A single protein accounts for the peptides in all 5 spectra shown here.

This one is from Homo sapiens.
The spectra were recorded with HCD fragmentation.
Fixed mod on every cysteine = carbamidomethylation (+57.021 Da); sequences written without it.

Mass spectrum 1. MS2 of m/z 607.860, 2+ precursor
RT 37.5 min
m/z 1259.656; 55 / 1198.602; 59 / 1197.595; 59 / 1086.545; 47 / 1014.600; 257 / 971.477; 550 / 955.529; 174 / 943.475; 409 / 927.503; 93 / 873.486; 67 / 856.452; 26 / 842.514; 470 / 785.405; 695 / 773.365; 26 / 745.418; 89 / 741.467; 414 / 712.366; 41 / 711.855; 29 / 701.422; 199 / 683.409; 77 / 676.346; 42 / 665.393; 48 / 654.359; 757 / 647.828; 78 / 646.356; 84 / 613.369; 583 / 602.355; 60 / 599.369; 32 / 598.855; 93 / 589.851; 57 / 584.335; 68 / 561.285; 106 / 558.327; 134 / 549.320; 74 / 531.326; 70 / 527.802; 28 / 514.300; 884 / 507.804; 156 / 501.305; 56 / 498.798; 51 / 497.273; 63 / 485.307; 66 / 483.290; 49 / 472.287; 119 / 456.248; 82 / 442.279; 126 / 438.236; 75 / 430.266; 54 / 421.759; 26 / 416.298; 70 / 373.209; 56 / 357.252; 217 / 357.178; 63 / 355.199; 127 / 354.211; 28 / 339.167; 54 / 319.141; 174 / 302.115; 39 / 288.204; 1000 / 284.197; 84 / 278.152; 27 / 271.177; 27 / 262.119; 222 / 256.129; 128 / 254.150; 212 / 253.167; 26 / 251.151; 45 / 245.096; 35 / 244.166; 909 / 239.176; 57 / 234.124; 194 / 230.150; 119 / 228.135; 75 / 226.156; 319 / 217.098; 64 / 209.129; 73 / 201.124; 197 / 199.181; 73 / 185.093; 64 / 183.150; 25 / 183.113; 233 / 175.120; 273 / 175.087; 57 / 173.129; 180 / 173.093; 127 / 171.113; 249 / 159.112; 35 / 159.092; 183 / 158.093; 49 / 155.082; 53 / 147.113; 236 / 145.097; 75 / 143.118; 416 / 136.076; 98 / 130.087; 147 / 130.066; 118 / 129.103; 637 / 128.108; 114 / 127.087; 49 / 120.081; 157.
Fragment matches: 175.12 is y1, 288.20 is y2, 514.30 is y4, 613.37 is y5, 741.47 is y6, 842.51 is y7, 421.76 is y7++, 472.29 is y8++, 1014.60 is y9, 507.80 is y9++, 558.33 is y10++, 201.12 is b2, 373.21 is b4, 602.36 is b6, 701.42 is b7, 158.09 is y1-NH3, 271.18 is y2-NH3, 497.27 is y4-NH3, 498.80 is y9-H2O++, 549.32 is y10-H2O++, 183.11 is b2-H2O, 254.15 is b3-H2O, 355.20 is b4-H2O, 456.25 is b5-H2O, 683.41 is b7-H2O, 173.13 is a2, 244.17 is a3, 598.86 is precursor-H2O++, 145.10 is TA-CO internal, 155.08 is TA-H2O internal, 173.09 is TA internal, 230.15 is TK internal, 430.27 is TTKV internal
Best candidate: VTATTKVPEIR
Posterior probability: 0.99

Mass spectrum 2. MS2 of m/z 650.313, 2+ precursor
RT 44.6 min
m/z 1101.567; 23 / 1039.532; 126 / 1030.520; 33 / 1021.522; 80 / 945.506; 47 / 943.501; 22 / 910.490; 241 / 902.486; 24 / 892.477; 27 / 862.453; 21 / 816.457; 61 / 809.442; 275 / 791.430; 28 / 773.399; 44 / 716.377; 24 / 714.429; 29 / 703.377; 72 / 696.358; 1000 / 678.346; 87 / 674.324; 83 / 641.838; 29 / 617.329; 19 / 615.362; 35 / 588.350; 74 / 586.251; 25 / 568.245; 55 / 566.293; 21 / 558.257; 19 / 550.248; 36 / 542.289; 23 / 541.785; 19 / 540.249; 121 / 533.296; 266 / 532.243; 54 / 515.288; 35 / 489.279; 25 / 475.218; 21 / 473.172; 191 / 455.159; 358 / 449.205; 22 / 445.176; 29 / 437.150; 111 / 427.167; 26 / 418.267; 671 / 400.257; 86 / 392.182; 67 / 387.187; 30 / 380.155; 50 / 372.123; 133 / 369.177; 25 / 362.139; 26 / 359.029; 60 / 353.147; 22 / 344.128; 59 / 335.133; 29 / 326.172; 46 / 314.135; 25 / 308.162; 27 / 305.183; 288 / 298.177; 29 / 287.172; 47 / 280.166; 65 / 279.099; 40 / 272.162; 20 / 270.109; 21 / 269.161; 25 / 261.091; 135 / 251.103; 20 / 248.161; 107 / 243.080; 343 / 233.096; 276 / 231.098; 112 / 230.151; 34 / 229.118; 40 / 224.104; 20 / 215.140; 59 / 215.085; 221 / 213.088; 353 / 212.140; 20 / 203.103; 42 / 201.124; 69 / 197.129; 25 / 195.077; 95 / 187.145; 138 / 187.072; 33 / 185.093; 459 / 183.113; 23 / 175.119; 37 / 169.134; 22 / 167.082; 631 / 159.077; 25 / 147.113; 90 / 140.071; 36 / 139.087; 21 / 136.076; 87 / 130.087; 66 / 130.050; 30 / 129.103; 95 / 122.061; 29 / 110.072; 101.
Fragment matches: 147.11 is y1, 248.16 is y2, 305.18 is y3, 418.27 is y4, 533.30 is y5, 696.36 is y6, 809.44 is y7, 910.49 is y8, 1039.53 is y9, 261.09 is b2, 129.10 is y1-H2O, 130.09 is y1-NH3, 230.15 is y2-H2O, 287.17 is y3-H2O, 400.26 is y4-H2O, 515.29 is y5-H2O, 678.35 is y6-H2O, 791.43 is y7-H2O, 892.48 is y8-H2O, 1021.52 is y9-H2O, 243.08 is b2-H2O, 372.12 is b3-H2O, 473.17 is b4-H2O, 586.25 is b5-H2O, 233.10 is a2, 362.14 is a3, 159.08 is GT internal, 187.15 is TI-CO internal, 197.13 is TI-H2O internal, 201.12 is DL-CO internal, 203.10 is ET-CO internal, 213.09 is ET-H2O internal, 215.14 is TI internal, 229.12 is DL internal, 231.10 is ET internal, 251.10 is YD-CO internal, 272.16 is LGT internal, 279.10 is YD internal, 387.19 is DLGT internal, 392.18 is IYD internal, 449.21 is YDLG internal, 136.08 is imm Y
Best candidate: EMETIYDLGTK
Posterior probability: 0.99

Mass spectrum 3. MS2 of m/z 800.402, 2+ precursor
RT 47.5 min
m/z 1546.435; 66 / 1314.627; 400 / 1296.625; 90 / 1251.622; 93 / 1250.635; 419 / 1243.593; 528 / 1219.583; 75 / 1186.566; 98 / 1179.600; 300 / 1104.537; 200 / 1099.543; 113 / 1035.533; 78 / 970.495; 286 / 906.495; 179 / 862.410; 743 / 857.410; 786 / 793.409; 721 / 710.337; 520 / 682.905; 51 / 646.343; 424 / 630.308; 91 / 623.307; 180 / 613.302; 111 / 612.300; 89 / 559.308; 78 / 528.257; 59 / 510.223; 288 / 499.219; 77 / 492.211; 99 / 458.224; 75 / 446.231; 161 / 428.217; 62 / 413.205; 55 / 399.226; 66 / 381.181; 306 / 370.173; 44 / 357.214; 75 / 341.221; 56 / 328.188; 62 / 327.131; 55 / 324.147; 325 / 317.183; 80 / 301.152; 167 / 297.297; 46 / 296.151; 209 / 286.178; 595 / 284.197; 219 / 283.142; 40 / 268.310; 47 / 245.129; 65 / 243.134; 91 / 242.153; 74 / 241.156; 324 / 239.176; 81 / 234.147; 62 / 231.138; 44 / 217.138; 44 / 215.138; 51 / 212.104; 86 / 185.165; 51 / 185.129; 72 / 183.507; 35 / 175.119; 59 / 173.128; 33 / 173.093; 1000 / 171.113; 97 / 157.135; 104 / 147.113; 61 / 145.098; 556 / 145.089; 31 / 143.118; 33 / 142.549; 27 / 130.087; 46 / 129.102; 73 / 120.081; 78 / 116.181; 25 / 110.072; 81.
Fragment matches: 147.11 is y1, 234.15 is y2, 381.18 is y3, 510.22 is y4, 623.31 is y5, 710.34 is y6, 857.41 is y7, 970.50 is y8, 1099.54 is y9, 1186.57 is y10, 1243.59 is y11, 1314.63 is y12, 173.09 is b2, 286.18 is b3, 357.21 is b4, 630.31 is b7, 129.10 is y1-H2O, 130.09 is y1-NH3, 317.18 is y3-CH4SO, 492.21 is y4-H2O, 559.31 is y5-CH4SO, 646.34 is y6-CH4SO, 793.41 is y7-CH4SO, 906.50 is y8-CH4SO, 1035.53 is y9-CH4SO, 1179.60 is y11-CH4SO, 1250.64 is y12-CH4SO, 1296.63 is y12-H2O, 612.30 is b7-H2O, 145.10 is a2, 157.14 is AI-CO internal, 185.13 is AI internal, 215.14 is EI-CO internal, 242.15 is IAG internal, 243.13 is EI internal, 120.08 is imm F
Best candidate: TAIAGSEIFSLEM[Oxidation]SK
Posterior probability: 0.99

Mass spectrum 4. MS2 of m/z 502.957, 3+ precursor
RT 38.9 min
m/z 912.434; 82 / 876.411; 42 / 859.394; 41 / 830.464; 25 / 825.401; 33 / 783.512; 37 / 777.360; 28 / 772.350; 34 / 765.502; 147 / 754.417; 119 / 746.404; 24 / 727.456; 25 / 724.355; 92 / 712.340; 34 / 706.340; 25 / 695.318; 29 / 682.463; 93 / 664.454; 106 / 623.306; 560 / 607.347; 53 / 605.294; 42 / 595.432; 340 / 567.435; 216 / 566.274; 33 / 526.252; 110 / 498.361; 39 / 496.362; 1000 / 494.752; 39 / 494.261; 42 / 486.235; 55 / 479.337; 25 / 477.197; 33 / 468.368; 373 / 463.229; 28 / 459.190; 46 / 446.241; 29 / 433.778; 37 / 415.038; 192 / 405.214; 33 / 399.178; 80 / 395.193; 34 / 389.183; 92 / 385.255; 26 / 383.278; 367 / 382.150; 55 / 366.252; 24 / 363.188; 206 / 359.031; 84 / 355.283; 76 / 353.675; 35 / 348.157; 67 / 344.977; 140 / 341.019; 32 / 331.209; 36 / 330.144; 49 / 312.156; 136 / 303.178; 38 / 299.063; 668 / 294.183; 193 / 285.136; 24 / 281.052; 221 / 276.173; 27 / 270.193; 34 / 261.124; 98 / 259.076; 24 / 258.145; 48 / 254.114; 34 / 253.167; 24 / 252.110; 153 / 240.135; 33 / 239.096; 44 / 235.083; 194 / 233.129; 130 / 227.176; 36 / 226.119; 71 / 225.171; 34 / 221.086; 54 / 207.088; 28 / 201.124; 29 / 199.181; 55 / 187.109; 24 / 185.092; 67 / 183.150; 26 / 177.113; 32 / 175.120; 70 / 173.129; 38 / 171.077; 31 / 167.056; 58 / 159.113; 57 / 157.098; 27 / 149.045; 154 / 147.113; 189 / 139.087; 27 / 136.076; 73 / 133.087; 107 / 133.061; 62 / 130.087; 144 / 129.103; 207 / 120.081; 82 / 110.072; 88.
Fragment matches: 147.11 is y1, 363.19 is y3, 526.25 is y4, 623.31 is y5, 312.16 is y5++, 724.36 is y6, 825.40 is y7, 912.43 is y8, 270.19 is b2, 383.28 is b3, 496.36 is b4, 595.43 is b5, 682.46 is b6, 783.51 is b7, 129.10 is y1-H2O, 130.09 is y1-NH3, 258.15 is y2-H2O, 605.29 is y5-H2O, 706.34 is y6-H2O, 353.68 is y6-H2O++, 253.17 is b2-NH3, 366.25 is b3-NH3, 479.34 is b4-NH3, 664.45 is b6-H2O, 765.50 is b7-H2O, 433.78 is b8-H2O++, 607.35 is b11-H2O++, 355.28 is a3, 468.37 is a4, 567.44 is a5, 159.11 is VS-CO internal, 187.11 is VS internal, 199.18 is LL-CO internal, 227.18 is LL internal, 233.13 is PY-CO internal, 261.12 is PY internal, 330.14 is PYS-H2O internal, 348.16 is PYS internal, 477.20 is PYSE internal, 136.08 is imm Y
Best candidate: RLLIVSTTPYSEK
Posterior probability: 0.99

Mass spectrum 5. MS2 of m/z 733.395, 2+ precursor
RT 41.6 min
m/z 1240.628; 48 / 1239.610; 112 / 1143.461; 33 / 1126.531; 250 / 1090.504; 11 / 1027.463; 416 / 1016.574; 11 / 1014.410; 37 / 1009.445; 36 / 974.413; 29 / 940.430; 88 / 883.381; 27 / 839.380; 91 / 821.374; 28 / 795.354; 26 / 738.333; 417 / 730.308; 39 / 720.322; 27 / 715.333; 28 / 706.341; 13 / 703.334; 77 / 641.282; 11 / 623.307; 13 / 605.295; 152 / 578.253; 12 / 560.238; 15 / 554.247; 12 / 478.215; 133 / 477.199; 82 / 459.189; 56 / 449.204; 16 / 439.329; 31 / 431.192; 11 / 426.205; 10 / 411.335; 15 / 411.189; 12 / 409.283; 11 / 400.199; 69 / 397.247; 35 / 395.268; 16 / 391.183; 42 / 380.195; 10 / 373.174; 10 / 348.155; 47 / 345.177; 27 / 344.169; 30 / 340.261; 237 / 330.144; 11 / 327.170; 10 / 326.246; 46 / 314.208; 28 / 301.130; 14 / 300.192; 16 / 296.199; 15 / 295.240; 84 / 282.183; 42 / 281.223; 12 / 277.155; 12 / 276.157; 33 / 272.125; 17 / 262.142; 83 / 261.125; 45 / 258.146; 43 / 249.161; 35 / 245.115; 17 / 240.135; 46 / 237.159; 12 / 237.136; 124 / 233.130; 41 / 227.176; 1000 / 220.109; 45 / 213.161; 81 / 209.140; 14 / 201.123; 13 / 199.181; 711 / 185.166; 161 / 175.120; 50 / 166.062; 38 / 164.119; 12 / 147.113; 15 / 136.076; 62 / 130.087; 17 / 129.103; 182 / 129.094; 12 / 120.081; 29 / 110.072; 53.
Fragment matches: 262.14 is y2, 391.18 is y3, 478.22 is y4, 641.28 is y5, 738.33 is y6, 839.38 is y7, 940.43 is y8, 1027.46 is y9, 1126.53 is y10, 1239.61 is y11, 227.18 is b2, 340.26 is b3, 439.33 is b4, 245.12 is y2-NH3, 373.17 is y3-H2O, 720.32 is y6-H2O, 821.37 is y7-H2O, 411.19 is y7-H2O++, 1009.45 is y9-H2O, 199.18 is a2, 411.34 is a4, 185.17 is IV-CO internal, 213.16 is IV internal, 233.13 is PY-CO internal, 240.14 is EK-H2O internal, 258.15 is EK internal, 261.13 is PY internal, 282.18 is IVS-H2O internal, 300.19 is IVS internal, 326.25 is LIV internal, 327.17 is SEK-H2O internal, 330.14 is PYS-H2O internal, 345.18 is SEK internal, 348.16 is PYS internal, 449.20 is TPYS internal, 477.20 is PYSE internal, 605.30 is PYSEK internal, 136.08 is imm Y
Best candidate: LLIVSTTPYSEKD
Posterior probability: 0.99

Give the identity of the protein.
RuvB-like 2 (RUVBL2, Q9Y230).

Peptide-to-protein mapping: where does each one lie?
VTATTKVPEIR (4-14), TAIAGSEIFSLEMSK (101-115), EMETIYDLGTK (167-177), RLLIVSTTPYSEK (353-365), LLIVSTTPYSEKD (354-366).

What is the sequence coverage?
The peptides include 51 of the 463 residues of the protein (11%).